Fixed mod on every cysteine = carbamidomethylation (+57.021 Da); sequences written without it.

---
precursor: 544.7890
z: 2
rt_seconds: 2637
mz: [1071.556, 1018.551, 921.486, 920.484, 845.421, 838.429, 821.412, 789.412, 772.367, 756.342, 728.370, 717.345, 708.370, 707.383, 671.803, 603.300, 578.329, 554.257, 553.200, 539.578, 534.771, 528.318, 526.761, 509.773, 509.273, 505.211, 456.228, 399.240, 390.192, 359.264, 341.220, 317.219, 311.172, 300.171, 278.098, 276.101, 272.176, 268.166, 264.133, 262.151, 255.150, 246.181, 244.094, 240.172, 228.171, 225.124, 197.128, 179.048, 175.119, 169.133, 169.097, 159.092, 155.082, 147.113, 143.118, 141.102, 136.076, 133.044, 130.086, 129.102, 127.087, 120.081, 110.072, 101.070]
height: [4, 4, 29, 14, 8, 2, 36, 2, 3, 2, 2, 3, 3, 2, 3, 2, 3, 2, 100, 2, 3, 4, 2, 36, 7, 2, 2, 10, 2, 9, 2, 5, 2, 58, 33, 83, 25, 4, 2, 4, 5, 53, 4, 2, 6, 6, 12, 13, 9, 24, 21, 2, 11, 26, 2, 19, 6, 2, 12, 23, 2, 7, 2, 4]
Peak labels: y1 147.113, y2 246.181, y3 317.219, y5 578.329, y6 707.383, y7 821.412, y8 920.484, y9^2 509.273, b2 169.097, b3 268.166, b7 772.367, y1-18 129.102, y1-17 130.086, y2-18 228.171, a2 141.102, a3 240.172, internal PVN 311.172, internal PVNEN 554.257, F immonium 120.081
Candidates:
* APVNENFAVK: almost certain
Cleavages seen: 8 of 9
Precursor neutral mass: 1087.563 Da
Cleavage: one end was not made by the enzyme

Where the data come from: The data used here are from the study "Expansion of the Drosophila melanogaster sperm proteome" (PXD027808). Sample from Drosophila melanogaster. Experimental condition: strain: w1118; material: sperm from seminal vesicles; time: 7 days old; medium: cornmeal medium. Cleavage enzyme: trypsin. The measurements were made on Q Exactive.